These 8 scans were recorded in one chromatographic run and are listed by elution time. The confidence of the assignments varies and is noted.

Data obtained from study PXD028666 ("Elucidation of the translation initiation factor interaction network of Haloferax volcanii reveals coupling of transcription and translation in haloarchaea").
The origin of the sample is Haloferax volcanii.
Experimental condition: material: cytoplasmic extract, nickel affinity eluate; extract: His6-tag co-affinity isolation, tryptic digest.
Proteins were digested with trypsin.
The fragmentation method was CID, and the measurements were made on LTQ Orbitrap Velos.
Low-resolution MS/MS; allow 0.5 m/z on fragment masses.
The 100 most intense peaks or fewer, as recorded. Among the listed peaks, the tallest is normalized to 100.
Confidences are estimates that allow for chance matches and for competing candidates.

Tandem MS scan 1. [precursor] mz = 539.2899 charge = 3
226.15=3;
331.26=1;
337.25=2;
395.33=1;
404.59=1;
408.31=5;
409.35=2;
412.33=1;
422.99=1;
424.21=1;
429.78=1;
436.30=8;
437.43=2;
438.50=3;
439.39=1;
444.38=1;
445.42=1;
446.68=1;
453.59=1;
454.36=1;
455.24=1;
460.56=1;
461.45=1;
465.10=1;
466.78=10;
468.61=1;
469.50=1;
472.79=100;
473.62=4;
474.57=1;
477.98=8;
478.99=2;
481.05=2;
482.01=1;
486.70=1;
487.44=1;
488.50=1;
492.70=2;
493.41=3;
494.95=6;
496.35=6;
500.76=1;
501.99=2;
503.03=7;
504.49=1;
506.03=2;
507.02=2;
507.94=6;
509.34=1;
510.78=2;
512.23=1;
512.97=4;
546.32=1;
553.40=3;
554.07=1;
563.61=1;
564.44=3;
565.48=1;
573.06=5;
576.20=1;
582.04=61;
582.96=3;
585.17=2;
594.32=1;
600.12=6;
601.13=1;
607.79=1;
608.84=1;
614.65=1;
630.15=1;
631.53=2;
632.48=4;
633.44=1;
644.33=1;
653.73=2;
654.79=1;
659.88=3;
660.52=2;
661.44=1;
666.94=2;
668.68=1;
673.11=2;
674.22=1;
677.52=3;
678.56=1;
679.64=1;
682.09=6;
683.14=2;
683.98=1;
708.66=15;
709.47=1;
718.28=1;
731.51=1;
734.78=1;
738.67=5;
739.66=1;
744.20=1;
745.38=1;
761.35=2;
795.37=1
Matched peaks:
553.40	y10++
582.04	y11++
659.88	y13++
708.66	y14++
472.79	y14+++
466.78	y14-H2O+++
337.25	b4-H2O+
436.30	b5-H2O+
437.43	b5-H2O+ isotope
Putative peptide: EAPGVGTPVRGGVTYR (prob. 90%)
Precursor error: +0.0 ppm; Bonds covered: 4 of 15; Organism: Haloferax volcanii

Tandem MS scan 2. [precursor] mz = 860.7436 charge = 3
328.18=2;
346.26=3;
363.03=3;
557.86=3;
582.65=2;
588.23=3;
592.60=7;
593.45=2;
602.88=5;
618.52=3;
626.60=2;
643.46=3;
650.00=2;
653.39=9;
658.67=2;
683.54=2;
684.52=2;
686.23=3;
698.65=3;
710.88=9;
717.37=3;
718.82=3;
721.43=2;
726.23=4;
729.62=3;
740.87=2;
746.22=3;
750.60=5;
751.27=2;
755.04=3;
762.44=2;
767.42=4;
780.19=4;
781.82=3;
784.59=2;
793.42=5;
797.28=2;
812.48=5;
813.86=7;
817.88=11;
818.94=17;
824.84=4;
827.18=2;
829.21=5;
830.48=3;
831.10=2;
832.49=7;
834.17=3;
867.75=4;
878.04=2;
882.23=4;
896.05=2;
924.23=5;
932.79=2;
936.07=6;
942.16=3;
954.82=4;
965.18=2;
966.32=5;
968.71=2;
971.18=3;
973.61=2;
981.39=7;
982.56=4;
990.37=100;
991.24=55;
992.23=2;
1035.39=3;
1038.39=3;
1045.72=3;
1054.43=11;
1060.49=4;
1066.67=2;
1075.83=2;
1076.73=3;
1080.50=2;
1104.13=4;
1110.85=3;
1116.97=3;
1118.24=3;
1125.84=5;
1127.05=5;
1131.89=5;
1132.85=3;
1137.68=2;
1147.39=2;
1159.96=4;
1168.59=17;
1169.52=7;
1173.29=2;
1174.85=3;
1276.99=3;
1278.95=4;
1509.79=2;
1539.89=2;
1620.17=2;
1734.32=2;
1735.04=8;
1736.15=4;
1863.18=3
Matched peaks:
618.52	y5+
1735.04	y15+
990.37	y17++
1054.43	y18++
1118.24	y19++
817.88	y21+++
346.26	b3+
830.48	y7-H2O+
1736.15	y15+ isotope
Putative peptide: (+42.01)-SSEQKPFVTDDTQVQTETRDAR (prob. 45%); else another sequence or form (prob. 55%)

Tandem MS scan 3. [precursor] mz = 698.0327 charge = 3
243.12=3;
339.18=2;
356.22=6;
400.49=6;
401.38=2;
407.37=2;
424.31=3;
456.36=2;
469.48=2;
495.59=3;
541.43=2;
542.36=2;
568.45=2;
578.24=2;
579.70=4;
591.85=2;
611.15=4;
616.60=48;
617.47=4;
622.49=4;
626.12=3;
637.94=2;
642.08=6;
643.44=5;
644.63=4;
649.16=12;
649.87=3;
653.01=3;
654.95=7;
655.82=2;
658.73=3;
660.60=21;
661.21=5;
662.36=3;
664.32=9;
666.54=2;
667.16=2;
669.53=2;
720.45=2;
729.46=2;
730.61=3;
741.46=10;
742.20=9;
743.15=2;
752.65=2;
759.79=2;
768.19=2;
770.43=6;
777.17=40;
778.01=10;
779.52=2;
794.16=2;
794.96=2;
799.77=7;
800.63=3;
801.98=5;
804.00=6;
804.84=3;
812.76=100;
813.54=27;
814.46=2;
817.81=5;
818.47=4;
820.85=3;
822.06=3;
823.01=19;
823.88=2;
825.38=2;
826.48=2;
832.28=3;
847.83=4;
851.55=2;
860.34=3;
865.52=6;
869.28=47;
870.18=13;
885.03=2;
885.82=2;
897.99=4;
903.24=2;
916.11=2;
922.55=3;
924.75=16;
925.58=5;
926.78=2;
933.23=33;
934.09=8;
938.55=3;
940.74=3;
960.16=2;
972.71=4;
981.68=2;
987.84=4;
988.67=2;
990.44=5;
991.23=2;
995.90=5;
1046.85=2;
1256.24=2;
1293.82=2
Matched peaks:
741.46	y12++
777.17	y13++
812.76	y14++
869.28	y15++
933.23	y16++
660.60	y17+++
356.22	b3+
469.48	b4+
616.60	y16-H2O+++
823.01	b15-H2O++
Putative peptide: INQLAADHSVEDLQQRVR (prob. 85%); else another sequence or form (prob. 15%)
Precursor error: -2.8 ppm; Bonds covered: 6 of 17; Organism: Haloferax volcanii

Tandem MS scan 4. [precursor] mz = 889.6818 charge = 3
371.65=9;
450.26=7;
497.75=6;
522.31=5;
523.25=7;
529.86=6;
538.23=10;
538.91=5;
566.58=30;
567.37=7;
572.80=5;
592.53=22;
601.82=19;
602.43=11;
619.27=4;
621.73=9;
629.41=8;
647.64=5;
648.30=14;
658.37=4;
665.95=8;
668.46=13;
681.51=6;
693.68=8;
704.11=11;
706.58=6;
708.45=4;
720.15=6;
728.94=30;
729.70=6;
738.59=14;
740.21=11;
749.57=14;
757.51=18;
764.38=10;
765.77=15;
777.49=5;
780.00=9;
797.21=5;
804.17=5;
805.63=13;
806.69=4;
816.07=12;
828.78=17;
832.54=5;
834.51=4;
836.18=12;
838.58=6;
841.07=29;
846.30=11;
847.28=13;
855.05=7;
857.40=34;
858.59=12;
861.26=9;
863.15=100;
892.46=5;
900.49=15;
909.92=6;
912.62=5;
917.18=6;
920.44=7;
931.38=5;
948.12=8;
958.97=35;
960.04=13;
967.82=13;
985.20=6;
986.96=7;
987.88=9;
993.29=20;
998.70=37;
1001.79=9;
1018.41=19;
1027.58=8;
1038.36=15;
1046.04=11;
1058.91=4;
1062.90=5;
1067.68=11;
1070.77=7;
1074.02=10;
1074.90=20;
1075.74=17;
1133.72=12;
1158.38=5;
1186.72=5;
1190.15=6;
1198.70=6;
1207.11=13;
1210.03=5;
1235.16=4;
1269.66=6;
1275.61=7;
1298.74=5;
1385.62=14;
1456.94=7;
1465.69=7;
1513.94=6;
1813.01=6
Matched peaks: none
Putative peptide: not identified

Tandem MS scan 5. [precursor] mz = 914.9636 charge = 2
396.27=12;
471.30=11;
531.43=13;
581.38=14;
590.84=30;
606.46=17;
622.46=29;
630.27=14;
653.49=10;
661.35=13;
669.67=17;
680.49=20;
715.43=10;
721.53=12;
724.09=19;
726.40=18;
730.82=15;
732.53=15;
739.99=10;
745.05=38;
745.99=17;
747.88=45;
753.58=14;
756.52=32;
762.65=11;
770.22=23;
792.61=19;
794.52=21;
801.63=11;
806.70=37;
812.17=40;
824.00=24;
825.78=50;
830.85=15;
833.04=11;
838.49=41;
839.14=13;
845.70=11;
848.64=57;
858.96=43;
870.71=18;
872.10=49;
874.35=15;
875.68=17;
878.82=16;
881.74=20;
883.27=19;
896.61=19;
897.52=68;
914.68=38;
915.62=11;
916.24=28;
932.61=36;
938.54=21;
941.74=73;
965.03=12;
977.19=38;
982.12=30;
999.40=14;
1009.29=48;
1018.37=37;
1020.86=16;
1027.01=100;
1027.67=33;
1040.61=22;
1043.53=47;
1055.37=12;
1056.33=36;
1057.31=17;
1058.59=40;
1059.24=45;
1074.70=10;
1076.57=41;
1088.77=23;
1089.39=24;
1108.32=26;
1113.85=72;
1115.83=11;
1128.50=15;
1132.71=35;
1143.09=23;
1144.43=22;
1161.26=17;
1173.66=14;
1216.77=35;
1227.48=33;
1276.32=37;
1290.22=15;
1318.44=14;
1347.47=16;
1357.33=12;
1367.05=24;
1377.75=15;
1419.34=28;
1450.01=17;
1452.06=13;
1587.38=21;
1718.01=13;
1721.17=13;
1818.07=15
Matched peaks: none
Putative peptide: not identified

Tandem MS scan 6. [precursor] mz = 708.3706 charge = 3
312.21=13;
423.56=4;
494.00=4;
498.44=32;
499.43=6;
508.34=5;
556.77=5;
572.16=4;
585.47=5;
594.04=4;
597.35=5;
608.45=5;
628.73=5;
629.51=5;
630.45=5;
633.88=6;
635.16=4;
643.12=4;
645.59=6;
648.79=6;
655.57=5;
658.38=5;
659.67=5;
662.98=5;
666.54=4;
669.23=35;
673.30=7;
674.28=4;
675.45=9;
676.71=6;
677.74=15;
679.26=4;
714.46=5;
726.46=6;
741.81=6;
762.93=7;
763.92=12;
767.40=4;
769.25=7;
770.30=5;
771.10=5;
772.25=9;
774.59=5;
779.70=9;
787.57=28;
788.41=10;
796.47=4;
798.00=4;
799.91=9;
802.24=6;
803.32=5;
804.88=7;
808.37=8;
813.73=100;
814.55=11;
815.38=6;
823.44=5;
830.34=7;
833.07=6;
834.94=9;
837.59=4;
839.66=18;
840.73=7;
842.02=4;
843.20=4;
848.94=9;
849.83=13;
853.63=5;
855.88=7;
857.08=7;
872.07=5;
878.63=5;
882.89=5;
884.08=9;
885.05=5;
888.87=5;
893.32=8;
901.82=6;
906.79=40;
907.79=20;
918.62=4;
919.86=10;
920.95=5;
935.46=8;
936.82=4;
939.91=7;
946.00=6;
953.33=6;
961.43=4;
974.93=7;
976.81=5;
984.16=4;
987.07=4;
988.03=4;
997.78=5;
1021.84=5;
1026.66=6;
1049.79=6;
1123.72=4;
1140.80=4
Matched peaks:
312.21	y2+
498.44	y4+
839.66	y7+
669.23	y11++
884.08	y15++
919.86	y16++
585.47	b5+
787.57	b7+
813.73	b14++
906.79	b16++
499.43	y4+ isotope
788.41	b7+ isotope
840.73	y7+ isotope
Putative peptide: (+42.01)-SRAVESDLVERLLDGEHR (prob. 75%); else another sequence or form (prob. 25%)

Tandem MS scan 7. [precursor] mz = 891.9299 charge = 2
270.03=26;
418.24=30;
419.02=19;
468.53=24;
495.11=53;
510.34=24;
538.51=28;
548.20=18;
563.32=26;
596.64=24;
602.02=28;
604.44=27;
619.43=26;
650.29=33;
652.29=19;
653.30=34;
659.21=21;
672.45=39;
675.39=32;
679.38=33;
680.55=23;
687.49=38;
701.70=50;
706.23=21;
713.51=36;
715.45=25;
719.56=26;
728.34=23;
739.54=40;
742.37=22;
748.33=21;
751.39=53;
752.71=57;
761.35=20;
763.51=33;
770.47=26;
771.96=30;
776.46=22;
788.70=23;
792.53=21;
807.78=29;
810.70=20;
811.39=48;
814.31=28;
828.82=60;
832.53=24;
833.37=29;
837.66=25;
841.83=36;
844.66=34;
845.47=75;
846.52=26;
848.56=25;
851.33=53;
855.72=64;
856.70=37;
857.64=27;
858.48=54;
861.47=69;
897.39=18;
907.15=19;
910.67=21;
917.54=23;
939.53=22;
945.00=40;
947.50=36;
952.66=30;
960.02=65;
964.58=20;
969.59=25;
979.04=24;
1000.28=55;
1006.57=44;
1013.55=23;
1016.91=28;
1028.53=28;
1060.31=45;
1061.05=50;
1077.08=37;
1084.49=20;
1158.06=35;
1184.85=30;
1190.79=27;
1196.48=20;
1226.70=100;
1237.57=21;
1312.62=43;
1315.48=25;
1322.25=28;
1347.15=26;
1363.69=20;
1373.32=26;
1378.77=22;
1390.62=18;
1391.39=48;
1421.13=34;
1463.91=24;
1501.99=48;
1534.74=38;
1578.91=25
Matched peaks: none
Putative peptide: unassigned

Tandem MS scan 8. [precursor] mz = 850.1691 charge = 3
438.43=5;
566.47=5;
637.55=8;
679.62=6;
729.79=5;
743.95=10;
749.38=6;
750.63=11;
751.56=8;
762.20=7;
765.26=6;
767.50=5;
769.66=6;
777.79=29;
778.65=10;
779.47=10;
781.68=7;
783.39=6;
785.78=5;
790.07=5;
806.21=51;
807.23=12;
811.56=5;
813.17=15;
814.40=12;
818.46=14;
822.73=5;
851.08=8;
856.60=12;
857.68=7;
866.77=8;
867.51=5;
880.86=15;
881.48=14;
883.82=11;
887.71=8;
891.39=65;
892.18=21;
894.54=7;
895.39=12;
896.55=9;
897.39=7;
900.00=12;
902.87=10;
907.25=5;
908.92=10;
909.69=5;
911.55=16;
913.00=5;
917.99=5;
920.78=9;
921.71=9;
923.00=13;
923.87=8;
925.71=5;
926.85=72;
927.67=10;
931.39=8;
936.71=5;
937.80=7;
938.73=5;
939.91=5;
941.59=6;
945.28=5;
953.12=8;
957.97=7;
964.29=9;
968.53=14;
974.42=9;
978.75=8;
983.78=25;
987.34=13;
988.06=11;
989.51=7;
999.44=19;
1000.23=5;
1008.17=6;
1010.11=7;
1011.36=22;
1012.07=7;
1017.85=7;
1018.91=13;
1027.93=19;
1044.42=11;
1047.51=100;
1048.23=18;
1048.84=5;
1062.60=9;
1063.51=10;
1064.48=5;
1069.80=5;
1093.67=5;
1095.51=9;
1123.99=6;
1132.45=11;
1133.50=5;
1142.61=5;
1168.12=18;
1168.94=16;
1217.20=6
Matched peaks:
777.79	y14++
806.21	y15++
891.39	y17++
926.85	y18++
1018.91	y20++
1047.51	y21++
1132.45	y23++
1168.12	y24++
Putative peptide: TIAGIGALAAVGGETLILVPSRELAR (prob. 85%); else another sequence or form (prob. 15%)
Precursor error: +4.2 ppm; Bonds covered: 8 of 25; Organism: Haloferax volcanii